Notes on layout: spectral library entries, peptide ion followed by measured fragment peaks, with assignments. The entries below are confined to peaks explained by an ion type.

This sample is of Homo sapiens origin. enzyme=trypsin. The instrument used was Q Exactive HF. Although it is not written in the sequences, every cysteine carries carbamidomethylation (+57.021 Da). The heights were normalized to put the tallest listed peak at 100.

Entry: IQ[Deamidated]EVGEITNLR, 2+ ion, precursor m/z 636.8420
175.12	19	y1
187.07	8	int GE
215.14	42	a2
225.12	5	b2-H2O
241.08	4	int Q[Deamidated]E-H2O
243.13	51	b2
259.09	10	int Q[Deamidated]E
288.20	6	y2
372.18	23	b3
402.25	4	y3
503.29	18	y4
616.38	24	y5
745.42	14	y6
784.43	4	y7-H2O
802.44	100	y7
901.51	49	y8
1012.54	7	y9-H2O
1030.55	68	y9
1141.59	7	y10-H2O
1159.60	14	y10
Certainty: 99%